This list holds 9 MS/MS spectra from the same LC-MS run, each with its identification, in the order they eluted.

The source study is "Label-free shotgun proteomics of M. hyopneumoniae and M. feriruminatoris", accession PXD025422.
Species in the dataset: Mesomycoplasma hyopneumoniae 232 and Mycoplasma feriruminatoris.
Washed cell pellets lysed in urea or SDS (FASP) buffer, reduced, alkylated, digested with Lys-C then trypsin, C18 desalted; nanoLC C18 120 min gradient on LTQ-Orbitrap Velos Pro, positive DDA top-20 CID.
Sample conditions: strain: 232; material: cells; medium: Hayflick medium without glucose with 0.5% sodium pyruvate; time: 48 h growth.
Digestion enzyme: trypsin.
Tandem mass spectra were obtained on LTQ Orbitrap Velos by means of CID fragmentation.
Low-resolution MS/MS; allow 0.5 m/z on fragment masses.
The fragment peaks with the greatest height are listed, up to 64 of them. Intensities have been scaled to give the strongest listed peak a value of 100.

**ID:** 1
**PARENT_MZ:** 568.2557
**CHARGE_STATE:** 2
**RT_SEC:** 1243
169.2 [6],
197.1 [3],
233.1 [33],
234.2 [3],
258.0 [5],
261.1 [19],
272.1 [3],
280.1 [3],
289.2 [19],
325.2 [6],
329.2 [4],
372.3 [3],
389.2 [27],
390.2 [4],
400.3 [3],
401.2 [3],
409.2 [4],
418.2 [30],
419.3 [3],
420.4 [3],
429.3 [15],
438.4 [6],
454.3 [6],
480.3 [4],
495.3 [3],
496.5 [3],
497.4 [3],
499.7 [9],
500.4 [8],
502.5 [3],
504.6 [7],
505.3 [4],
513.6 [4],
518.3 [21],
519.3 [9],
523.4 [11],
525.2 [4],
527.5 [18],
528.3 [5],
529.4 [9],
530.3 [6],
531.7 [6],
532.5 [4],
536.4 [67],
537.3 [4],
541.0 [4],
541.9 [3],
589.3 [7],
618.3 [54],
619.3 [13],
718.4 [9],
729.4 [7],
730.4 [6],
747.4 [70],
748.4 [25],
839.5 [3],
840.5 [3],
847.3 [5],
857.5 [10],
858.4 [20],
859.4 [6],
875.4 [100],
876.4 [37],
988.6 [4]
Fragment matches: 289.2 (y2 +NR) | 418.2 (y3 +E) | 618.3 (y5 +AE) | 747.4 (y6 +E) | 875.4 (y7 +Q) | 438.4 (y7^2) | 988.6 (y8 +I) | 261.1 (b2 +M(+15.99)I) | 389.2 (b3 +Q) | 518.3 (b4 +E) | 589.3 (b5 +A) | 718.4 (b6 +E) | 847.3 (b7 +E) | 272.1 (y2-17) | 400.3 (y3-18) | 401.2 (y3-17) | 529.4 (y4-18) | 729.4 (y6-18) | 857.5 (y7-18) | 858.4 (y7-17) | 429.3 (y7-18^2) | 372.3 (b3-17) | 500.4 (b4-18) | 233.1 (a2) | 390.2 (b3 iso1) | 419.3 (y3 iso1) | 519.3 (b4 iso1) | 619.3 (y5 iso1) | 748.4 (y6 iso1) | 859.4 (y7-17 iso1) | 876.4 (y7 iso1)
Peptide: M(+15.99)IQEAEENR, 99%
Chemical formula: C44H74N14O19S; Mass error: -0.6 ppm; From protein: Chaperone protein DnaK (dnaK, Q49539); Taxon: Mesomycoplasma hyopneumoniae

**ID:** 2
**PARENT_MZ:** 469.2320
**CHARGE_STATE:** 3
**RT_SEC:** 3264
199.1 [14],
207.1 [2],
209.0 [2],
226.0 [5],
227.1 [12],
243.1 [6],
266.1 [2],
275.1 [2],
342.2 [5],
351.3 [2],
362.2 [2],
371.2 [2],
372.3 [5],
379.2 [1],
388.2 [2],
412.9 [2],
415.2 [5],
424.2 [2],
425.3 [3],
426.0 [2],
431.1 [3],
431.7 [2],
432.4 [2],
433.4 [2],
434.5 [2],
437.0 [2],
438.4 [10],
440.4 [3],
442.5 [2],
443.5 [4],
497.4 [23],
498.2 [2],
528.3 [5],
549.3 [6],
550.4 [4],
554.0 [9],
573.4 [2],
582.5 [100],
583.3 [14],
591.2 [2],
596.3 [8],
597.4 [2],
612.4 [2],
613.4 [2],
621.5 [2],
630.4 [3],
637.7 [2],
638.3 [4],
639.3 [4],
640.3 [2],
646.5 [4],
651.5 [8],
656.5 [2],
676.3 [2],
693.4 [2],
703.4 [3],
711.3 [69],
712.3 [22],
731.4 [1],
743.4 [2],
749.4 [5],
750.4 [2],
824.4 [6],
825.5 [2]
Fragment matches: 415.2 (y3 +MHK) | 528.3 (y4 +L) | 656.5 (y5 +Q) | 372.3 (y6^2 +S) | 497.4 (y8^2 +SY) | 554.0 (y9^2 +I) | 582.5 (y10^2 +G) | 243.1 (b2 +NQ) | 630.4 (b11^2) | 226.0 (b2-17)
Peptide: NQGISYSQLMHK, 90%
Chemical formula: C60H96N18O19S; Mass error: -5.6 ppm; From protein: Large ribosomal subunit protein bL20 (rplT, Q601E4); Taxon: Mesomycoplasma hyopneumoniae

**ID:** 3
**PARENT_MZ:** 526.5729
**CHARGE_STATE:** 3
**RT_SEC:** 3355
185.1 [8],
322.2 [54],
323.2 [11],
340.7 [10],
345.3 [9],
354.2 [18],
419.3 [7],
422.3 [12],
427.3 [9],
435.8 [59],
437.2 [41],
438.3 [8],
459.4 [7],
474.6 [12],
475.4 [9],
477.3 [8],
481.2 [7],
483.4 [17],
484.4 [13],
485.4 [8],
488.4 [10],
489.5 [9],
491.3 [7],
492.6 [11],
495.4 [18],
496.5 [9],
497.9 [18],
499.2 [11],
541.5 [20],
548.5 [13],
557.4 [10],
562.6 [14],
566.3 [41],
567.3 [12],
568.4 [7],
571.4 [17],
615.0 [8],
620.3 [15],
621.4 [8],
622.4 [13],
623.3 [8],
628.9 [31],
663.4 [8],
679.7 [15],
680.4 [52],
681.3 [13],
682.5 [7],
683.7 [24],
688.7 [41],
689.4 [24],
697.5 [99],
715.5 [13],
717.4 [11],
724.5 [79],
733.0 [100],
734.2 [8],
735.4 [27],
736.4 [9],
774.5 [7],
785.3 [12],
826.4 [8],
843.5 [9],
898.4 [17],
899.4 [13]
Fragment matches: 322.2 (y2 +FR) | 437.2 (y3 +D) | 566.3 (y4 +E) | 680.4 (y5 +N) | 340.7 (y5^2) | 843.5 (y6 +Y) | 422.3 (y6^2) | 697.5 (y10^2) | 733.0 (y11^2 +A) | 185.1 (b2 +IA) | 735.4 (b6) | 898.4 (b7 +Y) | 571.4 (b9^2 +NE) | 628.9 (b10^2 +D) | 419.3 (y3-18) | 826.4 (y6-17) | 717.4 (b6-18) | 438.3 (y3 iso1) | 567.3 (y4 iso1) | 681.3 (y5 iso1) | 736.4 (b6 iso1)
Peptide: IAYHSYYNEDFR, 99%
Chemical formula: C73H96N18O22; Mass error: +1.4 ppm; From protein: Uncharacterized protein (mhp445, Q600L0); Taxon: Mesomycoplasma hyopneumoniae

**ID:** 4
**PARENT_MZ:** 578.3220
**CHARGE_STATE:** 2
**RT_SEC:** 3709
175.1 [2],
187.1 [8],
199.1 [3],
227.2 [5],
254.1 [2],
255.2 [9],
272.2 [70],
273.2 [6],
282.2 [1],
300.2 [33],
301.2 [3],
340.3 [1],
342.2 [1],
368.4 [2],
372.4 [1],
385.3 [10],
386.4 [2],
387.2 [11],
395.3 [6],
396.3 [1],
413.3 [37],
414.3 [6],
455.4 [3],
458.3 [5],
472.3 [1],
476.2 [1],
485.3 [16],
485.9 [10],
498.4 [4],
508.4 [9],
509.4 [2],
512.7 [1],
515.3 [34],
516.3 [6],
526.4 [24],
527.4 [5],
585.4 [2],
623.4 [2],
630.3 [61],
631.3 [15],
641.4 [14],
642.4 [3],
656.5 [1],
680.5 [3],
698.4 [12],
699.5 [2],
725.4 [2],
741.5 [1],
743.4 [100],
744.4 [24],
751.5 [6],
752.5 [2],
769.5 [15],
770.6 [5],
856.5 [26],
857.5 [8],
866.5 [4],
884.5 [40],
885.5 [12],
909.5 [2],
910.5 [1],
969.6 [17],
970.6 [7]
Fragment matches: 272.2 (y2 +PR) | 387.2 (y3 +D) | 458.3 (y4 +A) | 515.3 (y5 +G) | 630.3 (y6 +D) | 743.4 (y7 +I) | 856.5 (y8 +I) | 969.6 (y9 +L) | 485.3 (y9^2) | 187.1 (b2 +SV) | 300.2 (b3 +L) | 413.3 (b4 +I) | 526.4 (b5 +I) | 641.4 (b6 +D) | 698.4 (b7 +G) | 769.5 (b8 +A) | 884.5 (b9 +D) | 254.1 (y2-18) | 255.2 (y2-17) | 395.3 (b4-18) | 508.4 (b5-18) | 623.4 (b6-18) | 680.5 (b7-18) | 751.5 (b8-18) | 866.5 (b9-18) | 385.3 (a4) | 498.4 (a5) | 396.3 (b4-18 iso1) | 414.3 (b4 iso1) | 509.4 (b5-18 iso1) | 516.3 (y5 iso1) | 527.4 (b5 iso1) | 631.3 (y6 iso1) | 642.4 (b6 iso1) | 699.5 (b7 iso1) | 744.4 (y7 iso1) | 752.5 (b8-18 iso1) | 770.6 (b8 iso1) | 857.5 (y8 iso1) | 885.5 (b9 iso1) | 970.6 (y9 iso1)
Peptide: SVLIIDGADPR, 99%
Chemical formula: C50H86N14O17; Mass error: -0.1 ppm; From protein: Phosphate acetyltransferase (pta, Q600E9); Taxon: Mesomycoplasma hyopneumoniae

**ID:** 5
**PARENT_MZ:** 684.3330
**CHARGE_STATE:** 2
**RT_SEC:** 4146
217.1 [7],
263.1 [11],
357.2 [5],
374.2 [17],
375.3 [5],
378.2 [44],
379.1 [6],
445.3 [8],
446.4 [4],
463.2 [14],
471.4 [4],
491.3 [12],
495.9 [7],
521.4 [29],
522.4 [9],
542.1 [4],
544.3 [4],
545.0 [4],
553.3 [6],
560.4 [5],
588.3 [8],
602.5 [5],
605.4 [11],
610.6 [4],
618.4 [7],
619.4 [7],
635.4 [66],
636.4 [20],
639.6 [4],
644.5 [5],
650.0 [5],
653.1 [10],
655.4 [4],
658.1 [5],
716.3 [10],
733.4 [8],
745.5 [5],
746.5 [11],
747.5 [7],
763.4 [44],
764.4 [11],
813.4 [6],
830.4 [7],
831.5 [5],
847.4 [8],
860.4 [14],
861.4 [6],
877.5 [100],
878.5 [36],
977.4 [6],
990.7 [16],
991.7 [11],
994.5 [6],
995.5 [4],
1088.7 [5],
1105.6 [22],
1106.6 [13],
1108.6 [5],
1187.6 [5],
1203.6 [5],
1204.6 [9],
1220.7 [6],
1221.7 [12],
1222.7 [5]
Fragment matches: 374.2 (y3 +NLK) | 521.4 (y4 +F) | 635.4 (y5 +N) | 763.4 (y6 +Q) | 877.5 (y7 +N) | 990.7 (y8 +L) | 495.9 (y8^2) | 1105.6 (y9 +D) | 1220.7 (y10 +D) | 263.1 (b2 +FD) | 378.2 (b3 +D) | 491.3 (b4 +L) | 605.4 (b5 +N) | 733.4 (b6 +Q) | 847.4 (b7 +N) | 994.5 (b8 +F) | 1108.6 (b9 +N) | 1221.7 (b10 +L) | 357.2 (y3-17) | 618.4 (y5-17) | 746.5 (y6-17) | 860.4 (y7-17) | 1088.7 (y9-17) | 588.3 (b5-17) | 716.3 (b6-17) | 830.4 (b7-17) | 977.4 (b8-17) | 1204.6 (b10-17) | 463.2 (a4) | 375.3 (y3 iso1) | 379.1 (b3 iso1) | 522.4 (y4 iso1) | 636.4 (y5 iso1) | 747.5 (y6-17 iso1) | 764.4 (y6 iso1) | 831.5 (b7-17 iso1) | 861.4 (y7-17 iso1) | 878.5 (y7 iso1) | 991.7 (y8 iso1) | 995.5 (b8 iso1) | 1106.6 (y9 iso1) | 1222.7 (b10 iso1)
Peptide: FDDLNQNFNLK, 99%
Chemical formula: C61H90N16O20; Mass error: -0.2 ppm; From protein: Uncharacterized protein (mhp107, Q601U4); Taxon: Mesomycoplasma hyopneumoniae

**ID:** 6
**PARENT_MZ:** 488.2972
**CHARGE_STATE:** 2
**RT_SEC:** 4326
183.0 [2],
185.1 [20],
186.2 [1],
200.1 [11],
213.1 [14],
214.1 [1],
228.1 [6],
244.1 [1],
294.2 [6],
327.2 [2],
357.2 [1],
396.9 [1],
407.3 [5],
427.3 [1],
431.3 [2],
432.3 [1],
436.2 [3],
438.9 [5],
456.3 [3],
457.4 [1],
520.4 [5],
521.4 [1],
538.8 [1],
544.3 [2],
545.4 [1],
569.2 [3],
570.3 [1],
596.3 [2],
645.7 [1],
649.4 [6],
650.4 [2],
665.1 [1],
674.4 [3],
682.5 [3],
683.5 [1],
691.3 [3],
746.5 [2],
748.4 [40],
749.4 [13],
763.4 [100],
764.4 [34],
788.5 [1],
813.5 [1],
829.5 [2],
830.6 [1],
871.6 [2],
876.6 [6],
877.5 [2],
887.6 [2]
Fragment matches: 294.2 (y2 +FK) | 407.3 (y3 +I) | 520.4 (y4 +L) | 649.4 (y5 +E) | 763.4 (y6 +N) | 876.6 (y7 +I) | 438.9 (y7^2) | 213.1 (b2 +VI) | 456.3 (b4 +NE) | 569.2 (b5 +L) | 682.5 (b6 +I) | 185.1 (a2) | 521.4 (y4 iso1) | 570.3 (b5 iso1) | 650.4 (y5 iso1) | 683.5 (b6 iso1) | 764.4 (y6 iso1) | 877.5 (y7 iso1)
Peptide: VINELIFK, 99%
Chemical formula: C47H78N10O12; Mass error: -0.2 ppm; From protein: Tyrosine--tRNA ligase (tyrS, Q601Y5); Taxon: Mesomycoplasma hyopneumoniae

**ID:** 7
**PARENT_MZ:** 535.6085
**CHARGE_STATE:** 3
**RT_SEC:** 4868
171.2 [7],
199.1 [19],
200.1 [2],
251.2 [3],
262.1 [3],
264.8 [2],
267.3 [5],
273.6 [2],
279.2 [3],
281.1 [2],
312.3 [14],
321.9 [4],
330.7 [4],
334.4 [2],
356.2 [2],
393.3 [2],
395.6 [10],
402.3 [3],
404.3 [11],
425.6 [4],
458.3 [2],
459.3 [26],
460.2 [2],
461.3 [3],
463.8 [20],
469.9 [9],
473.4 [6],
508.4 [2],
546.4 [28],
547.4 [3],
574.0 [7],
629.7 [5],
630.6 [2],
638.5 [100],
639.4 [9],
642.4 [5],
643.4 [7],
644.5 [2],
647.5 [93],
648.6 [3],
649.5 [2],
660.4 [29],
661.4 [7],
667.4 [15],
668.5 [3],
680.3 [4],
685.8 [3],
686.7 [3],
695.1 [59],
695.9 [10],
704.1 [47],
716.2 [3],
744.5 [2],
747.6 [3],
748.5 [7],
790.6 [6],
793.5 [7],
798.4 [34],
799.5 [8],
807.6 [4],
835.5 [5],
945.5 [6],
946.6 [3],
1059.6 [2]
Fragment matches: 402.3 (y3 +NIR) | 459.3 (y4 +G) | 546.4 (y5 +S) | 660.4 (y6 +N) | 330.7 (y6^2) | 807.6 (y7 +F) | 404.3 (y7^2) | 469.9 (y8^2 +M) | 647.5 (y11^2 +PEE) | 704.1 (y12^2 +I) | 199.1 (b2 +VV) | 312.3 (b3 +I) | 667.4 (b6 +PEE) | 798.4 (b7 +M) | 945.5 (b8 +F) | 473.4 (b8^2) | 1059.6 (b9 +N) | 574.0 (b10^2 +S) | 642.4 (y6-18) | 643.4 (y6-17) | 638.5 (y11-18^2) | 695.1 (y12-18^2) | 171.2 (a2) | 395.6 (y7-18^2 or y7-17^2) | 460.2 (y4 iso1) | 547.4 (y5 iso1) | 644.5 (y6-17 iso1) | 661.4 (y6 iso1) | 668.5 (b6 iso1) | 799.5 (b7 iso1) | 946.6 (b8 iso1)
Peptide: VVIPEEMFNSGNIR, 99%
Chemical formula: C70H113N19O22S; Mass error: +0.5 ppm; From protein: Uncharacterized protein (mhp493, Q600G2); Taxon: Mesomycoplasma hyopneumoniae

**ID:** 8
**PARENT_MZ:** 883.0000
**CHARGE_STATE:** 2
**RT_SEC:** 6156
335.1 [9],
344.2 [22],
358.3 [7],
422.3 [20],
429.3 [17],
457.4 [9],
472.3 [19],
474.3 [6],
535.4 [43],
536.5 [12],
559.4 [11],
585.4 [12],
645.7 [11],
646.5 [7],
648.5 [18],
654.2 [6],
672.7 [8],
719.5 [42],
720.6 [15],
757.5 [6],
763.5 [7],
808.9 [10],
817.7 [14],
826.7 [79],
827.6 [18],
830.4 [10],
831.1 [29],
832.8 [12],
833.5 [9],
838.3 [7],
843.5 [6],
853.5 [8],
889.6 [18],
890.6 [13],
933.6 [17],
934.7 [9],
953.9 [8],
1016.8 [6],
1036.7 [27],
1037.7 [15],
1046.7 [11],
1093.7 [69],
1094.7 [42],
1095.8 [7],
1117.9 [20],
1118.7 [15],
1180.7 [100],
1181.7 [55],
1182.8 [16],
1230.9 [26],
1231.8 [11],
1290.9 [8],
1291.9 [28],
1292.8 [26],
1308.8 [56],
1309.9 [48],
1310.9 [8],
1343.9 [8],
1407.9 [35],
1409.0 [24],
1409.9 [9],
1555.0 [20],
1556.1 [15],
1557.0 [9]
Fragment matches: 422.3 (y4) | 535.4 (y5 +L) | 648.5 (y6 +I) | 719.5 (y7 +A) | 889.6 (y9 +GI) | 1036.7 (y10 +F) | 1093.7 (y11 +G) | 1180.7 (y12 +S) | 1308.8 (y13 +Q) | 1407.9 (y14 +V) | 1555.0 (y15 +F) | 826.7 (y16^2 +P) | 358.3 (b3 +IPF) | 457.4 (b4 +V) | 585.4 (b5 +Q) | 933.6 (b9) | 1046.7 (b10 +I) | 1230.9 (b12 +AI) | 1343.9 (b13 +L) | 1291.9 (y13-17) | 817.7 (y16-18^2) | 429.3 (a4) | 536.5 (y5 iso1) | 720.6 (y7 iso1) | 890.6 (y9 iso1) | 934.7 (b9 iso1) | 1037.7 (y10 iso1) | 1094.7 (y11 iso1) | 1181.7 (y12 iso1) | 1231.8 (b12 iso1) | 1292.8 (y13-17 iso1) | 1309.9 (y13 iso1) | 1409.0 (y14 iso1) | 1556.1 (y15 iso1)
Peptide: IPFVQSGFGIAILSTSK, 99%
Chemical formula: C83H133N19O23; Mass error: +1.9 ppm; From protein: Small ribosomal subunit protein uS8 (rpsH, Q601K0); Taxon: Mesomycoplasma hyopneumoniae

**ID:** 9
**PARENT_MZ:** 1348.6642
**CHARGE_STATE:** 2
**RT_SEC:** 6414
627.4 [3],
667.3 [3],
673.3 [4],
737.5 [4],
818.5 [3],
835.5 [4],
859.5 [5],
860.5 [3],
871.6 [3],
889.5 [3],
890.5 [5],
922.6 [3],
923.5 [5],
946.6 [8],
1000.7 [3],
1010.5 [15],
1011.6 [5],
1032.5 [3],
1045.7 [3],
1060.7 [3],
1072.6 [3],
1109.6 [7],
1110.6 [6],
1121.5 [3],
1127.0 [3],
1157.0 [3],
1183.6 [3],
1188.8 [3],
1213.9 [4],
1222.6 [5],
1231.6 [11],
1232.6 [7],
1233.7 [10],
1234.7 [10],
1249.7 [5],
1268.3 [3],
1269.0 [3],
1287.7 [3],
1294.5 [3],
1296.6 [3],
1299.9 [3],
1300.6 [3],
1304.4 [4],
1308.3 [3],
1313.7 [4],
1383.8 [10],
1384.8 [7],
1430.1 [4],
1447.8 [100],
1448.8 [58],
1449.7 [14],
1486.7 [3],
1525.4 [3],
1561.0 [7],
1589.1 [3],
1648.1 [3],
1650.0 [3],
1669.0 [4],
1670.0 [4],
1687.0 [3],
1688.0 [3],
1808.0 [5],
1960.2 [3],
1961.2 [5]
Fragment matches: 737.5 (y6) | 923.5 (y8 +GE) | 1010.5 (y9 +S) | 1109.6 (y10 +V) | 1222.6 (y11 +L) | 1447.8 (y13 +PQ) | 1561.0 (y14 +I) | 1648.1 (y15 +S) | 1808.0 (y16 +C(+57.02)) | 818.5 (b7) | 889.5 (b8 +A) | 1249.7 (b11 +C(+57.02)SI) | 1687.0 (b15) | 871.6 (b8-18) | 1231.6 (b11-18) | 1669.0 (b15-18) | 1670.0 (b15-17) | 1011.6 (y9 iso1) | 1110.6 (y10 iso1) | 1448.8 (y13 iso1) | 1688.0 (b15 iso1)
Peptide: VVELTEFAC(+57.02)SIPQLVSGETQM(+15.99)VSR, 90%
Chemical formula: C115H190N30O40S2; Mass error: -2.2 ppm; From protein: methylmalonate-semialdehyde dehydrogenase (CoA acylating) (mmsA, Q601P8); Taxon: Mesomycoplasma hyopneumoniae